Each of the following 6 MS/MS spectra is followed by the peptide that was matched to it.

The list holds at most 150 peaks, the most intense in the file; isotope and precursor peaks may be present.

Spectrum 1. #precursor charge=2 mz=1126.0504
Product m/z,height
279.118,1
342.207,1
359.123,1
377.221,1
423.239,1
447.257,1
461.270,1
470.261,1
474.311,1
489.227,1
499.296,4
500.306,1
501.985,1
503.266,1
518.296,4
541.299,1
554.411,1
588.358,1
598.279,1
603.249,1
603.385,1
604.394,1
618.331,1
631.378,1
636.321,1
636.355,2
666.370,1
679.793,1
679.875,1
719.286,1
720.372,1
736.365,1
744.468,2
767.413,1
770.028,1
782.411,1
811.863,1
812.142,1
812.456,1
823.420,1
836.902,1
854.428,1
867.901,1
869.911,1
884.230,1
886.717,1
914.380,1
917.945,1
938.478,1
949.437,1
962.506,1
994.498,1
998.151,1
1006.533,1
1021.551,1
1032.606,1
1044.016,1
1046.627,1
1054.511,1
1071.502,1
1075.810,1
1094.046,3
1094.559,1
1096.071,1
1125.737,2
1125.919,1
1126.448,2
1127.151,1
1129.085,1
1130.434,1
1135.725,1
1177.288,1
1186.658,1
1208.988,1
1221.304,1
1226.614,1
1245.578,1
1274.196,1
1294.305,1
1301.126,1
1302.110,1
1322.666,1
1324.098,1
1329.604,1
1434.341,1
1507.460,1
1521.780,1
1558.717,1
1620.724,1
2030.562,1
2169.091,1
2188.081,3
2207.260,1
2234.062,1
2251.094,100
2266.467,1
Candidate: GALIYLLDM[+15.9949]FC[+57.0215]NSTHPQVR 0.90
Fragment assignments:
499.296: y4
636.355: y5
938.478: y8
1245.578: y10
1620.724: y13
518.296: b5
631.378: b6
744.468: b7
1006.533: b9
720.372: y6-17
867.901: b15-18^2
603.385: a6
1094.046: precursor-64^2
2251.094: precursor

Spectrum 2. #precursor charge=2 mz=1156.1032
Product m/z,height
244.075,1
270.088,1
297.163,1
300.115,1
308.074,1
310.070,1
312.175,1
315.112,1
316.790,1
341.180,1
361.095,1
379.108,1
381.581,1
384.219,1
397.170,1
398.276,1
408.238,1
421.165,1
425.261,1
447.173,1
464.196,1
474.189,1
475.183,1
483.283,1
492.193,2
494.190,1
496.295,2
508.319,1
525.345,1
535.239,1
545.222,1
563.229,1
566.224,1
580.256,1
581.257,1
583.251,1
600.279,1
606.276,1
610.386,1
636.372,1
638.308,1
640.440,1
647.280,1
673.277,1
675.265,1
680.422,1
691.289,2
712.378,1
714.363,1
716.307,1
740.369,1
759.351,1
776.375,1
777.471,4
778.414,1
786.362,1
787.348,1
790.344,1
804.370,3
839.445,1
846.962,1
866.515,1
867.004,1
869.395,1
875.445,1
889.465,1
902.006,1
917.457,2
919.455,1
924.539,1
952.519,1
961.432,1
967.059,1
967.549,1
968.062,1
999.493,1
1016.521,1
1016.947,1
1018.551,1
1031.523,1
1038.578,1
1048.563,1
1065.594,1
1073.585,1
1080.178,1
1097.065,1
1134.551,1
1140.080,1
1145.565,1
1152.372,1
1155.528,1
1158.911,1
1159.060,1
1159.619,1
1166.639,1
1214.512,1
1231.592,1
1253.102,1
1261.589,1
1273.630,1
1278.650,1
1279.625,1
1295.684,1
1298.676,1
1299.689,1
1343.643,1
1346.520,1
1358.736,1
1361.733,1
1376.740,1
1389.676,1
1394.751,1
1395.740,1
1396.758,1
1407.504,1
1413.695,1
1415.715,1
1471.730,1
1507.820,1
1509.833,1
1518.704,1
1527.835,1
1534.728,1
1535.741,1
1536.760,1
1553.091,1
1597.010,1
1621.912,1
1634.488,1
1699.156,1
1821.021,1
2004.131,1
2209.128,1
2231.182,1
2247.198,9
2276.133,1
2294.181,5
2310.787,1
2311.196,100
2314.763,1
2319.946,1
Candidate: C[+57.0215]M[+15.9949]ALAQLLVEQNFPAIAIHR 0.90
Fragment assignments:
312.175: y2
425.261: y3
496.295: y4
680.422: y6
777.471: y7
924.539: y8
1038.578: y9
1166.639: y10
1295.684: y11
1394.751: y12
1507.820: y13
967.059: y17^2
2004.131: y18
308.074: b2
379.108: b3
492.193: b4
563.229: b5
691.289: b6
804.370: b7
917.457: b8
1016.521: b9
1145.565: b10
1273.630: b11
1534.728: b13
408.238: y3-17
1278.650: y11-17
1376.740: y12-18
902.006: y16-17^2
244.075: b2-64
315.112: b3-64
361.095: b3-18
474.189: b4-18
545.222: b5-18
673.277: b6-18
740.369: b7-64
786.362: b7-18
787.348: b7-17
952.519: b9-64
999.493: b9-17
464.196: a4
776.375: a7
889.465: a8
2311.196: precursor
1535.741: b13 isotope

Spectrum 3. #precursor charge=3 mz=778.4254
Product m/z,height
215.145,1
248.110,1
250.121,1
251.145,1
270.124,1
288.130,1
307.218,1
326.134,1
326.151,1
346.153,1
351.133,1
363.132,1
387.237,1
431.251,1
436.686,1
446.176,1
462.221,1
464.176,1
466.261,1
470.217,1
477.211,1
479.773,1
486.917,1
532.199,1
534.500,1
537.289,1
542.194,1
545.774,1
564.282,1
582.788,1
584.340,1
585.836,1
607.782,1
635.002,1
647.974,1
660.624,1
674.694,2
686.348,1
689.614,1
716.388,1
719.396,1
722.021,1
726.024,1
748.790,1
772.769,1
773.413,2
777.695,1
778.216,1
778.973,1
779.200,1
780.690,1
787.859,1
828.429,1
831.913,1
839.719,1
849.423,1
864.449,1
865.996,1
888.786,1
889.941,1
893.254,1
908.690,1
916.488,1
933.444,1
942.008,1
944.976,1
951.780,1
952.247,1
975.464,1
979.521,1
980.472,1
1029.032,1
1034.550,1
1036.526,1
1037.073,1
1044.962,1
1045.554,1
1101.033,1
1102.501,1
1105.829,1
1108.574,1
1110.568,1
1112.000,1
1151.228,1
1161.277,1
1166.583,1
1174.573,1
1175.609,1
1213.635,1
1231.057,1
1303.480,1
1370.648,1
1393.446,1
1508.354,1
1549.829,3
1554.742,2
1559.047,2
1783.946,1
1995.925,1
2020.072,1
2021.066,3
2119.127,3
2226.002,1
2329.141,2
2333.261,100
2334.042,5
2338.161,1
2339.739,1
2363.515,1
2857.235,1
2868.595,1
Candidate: TLVHVKRWFGFLEAQQAFR 0.90
Fragment assignments:
849.423: y7
1166.583: y10
828.429: y13^2
1783.946: y14
942.008: y15^2
2020.072: y16
2119.127: y17
584.340: b9^2
2333.261: precursor
2021.066: y16 isotope

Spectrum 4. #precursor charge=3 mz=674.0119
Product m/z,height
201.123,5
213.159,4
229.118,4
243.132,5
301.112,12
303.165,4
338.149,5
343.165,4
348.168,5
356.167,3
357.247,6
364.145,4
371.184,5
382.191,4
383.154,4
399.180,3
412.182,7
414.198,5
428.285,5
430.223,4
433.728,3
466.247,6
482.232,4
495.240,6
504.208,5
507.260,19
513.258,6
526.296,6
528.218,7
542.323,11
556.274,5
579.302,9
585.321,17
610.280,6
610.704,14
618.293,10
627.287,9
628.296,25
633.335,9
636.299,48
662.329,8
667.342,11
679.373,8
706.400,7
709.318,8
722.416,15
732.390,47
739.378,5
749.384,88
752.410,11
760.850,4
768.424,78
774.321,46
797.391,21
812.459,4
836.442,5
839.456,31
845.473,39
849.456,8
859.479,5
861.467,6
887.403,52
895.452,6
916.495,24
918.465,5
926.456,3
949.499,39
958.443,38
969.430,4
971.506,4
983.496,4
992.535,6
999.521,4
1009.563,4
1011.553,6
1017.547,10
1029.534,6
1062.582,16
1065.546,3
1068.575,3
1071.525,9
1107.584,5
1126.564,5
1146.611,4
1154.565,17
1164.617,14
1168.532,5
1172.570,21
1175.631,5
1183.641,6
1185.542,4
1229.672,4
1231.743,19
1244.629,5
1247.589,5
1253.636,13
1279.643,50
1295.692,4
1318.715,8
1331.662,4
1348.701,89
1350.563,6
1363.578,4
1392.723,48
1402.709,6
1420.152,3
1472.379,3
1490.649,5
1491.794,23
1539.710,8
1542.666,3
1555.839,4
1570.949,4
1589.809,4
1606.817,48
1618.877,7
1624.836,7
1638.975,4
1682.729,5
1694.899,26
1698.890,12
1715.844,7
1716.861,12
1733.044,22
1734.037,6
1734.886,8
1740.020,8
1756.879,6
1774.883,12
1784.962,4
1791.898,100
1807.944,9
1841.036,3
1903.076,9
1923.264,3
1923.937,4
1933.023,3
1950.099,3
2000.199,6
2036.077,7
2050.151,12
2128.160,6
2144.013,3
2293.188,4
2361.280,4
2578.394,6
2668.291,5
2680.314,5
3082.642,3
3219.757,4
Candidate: NFHEVM[+15.9949]LALTVLETC[+57.0215]VK 0.99
Fragment assignments:
507.260: y4
636.299: y5
749.384: y6
949.499: y8
1062.582: y9
399.180: b3
528.218: b4
627.287: b5
774.321: b6
887.403: b7
958.443: b8
1071.525: b9
1172.570: b10
618.293: y5-18
466.247: y8-18^2
1229.672: y11-17
1694.899: y15-64
1154.565: b10-18
1253.636: b11-18
371.184: a3
504.208: internal LETC[+57.0215]

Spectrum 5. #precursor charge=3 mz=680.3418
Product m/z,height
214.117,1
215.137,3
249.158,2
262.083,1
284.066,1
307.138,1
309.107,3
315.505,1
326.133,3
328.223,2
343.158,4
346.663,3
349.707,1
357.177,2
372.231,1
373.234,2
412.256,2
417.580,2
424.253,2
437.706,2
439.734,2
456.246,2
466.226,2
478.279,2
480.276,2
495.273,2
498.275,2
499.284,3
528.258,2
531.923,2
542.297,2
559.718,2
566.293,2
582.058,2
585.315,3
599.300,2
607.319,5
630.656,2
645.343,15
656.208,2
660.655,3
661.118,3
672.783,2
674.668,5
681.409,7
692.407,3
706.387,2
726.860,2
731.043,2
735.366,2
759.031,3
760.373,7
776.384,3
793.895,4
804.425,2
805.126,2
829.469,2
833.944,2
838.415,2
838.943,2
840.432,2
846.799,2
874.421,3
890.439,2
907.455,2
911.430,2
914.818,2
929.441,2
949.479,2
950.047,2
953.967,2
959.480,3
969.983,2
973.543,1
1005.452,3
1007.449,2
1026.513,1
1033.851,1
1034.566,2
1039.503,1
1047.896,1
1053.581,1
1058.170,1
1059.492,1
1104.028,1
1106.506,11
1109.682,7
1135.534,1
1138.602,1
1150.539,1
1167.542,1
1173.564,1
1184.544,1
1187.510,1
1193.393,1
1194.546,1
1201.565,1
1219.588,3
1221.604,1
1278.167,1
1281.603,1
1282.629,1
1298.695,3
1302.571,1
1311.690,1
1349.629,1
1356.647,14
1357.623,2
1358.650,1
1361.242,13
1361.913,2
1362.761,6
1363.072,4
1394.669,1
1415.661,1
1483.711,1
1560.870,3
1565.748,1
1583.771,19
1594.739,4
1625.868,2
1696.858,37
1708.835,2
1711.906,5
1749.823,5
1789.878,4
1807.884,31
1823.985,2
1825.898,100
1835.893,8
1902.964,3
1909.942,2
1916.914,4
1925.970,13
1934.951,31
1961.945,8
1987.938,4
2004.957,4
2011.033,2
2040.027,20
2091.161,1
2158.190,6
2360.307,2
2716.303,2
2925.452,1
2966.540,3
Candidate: NVELNIHLTMNDFSVHR 0.99
Fragment assignments:
498.275: y4
645.343: y5
760.373: y6
874.421: y7
437.706: y7^2
1005.452: y8
1106.506: y9
1219.588: y10
1356.647: y11
735.366: y12^2
1583.771: y13
1696.858: y14
566.293: y14^3
1825.898: y15
214.117: b2
343.158: b3
456.246: b4
1034.566: b9
1394.669: b12
480.276: y4-18
1201.565: y10-18
726.860: y12-17^2
1565.748: y13-18
840.432: y14-17^2
1807.884: y15-18
953.967: y16-18^2
326.133: b3-17
674.668: precursor-17^3
215.137: internal LT
357.177: internal ELN
478.279: internal LNIH

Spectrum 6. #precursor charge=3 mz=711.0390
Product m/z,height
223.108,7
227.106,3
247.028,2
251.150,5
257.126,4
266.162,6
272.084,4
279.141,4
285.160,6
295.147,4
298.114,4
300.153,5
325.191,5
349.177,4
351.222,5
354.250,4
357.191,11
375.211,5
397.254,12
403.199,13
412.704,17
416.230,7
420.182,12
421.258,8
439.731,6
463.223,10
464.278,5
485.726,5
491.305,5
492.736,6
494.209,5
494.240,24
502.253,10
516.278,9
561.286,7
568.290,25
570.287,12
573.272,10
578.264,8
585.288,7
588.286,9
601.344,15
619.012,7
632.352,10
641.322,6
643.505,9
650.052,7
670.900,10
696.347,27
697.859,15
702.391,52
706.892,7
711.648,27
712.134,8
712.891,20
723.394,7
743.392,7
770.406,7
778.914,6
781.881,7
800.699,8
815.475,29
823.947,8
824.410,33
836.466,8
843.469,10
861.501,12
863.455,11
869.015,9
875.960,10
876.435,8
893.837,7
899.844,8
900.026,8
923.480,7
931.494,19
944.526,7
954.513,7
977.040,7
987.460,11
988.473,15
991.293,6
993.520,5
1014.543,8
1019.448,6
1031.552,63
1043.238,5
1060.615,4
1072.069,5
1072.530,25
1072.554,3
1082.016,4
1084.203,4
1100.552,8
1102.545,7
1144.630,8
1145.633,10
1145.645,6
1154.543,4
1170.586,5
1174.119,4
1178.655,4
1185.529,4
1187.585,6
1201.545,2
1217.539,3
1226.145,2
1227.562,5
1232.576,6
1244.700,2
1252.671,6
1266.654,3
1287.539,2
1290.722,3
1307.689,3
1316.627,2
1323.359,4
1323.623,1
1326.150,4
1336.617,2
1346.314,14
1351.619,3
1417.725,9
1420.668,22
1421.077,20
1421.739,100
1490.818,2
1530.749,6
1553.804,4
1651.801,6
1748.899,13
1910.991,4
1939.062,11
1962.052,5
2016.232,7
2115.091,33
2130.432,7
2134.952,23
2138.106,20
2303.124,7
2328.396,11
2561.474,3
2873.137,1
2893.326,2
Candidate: HLVAM[+15.9949]QQYLSELTGFLHK 0.99
Fragment assignments:
397.254: y3
601.344: y5
702.391: y6
815.475: y7
944.526: y8
1031.552: y9
516.278: y9^2
1144.630: y10
1307.689: y11
251.150: b2
421.258: b4
568.290: b5
696.347: b6
824.410: b7
412.704: b7^2
987.460: b8
494.240: b8^2
1100.552: b9
1187.585: b10
1316.627: b11
1530.749: b13
266.162: y2-18
1417.725: y12-18
632.352: b6-64
485.726: b8-17^2
585.288: b10-18^2
1072.554: a9
1145.633: y10 isotope

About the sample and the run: Sample origin: Mus musculus. Protease: trypsin. Spectra from timsTOF Pro. Multiply charged fragments may be listed at their singly charged m/z, since the data were charge-deconvoluted.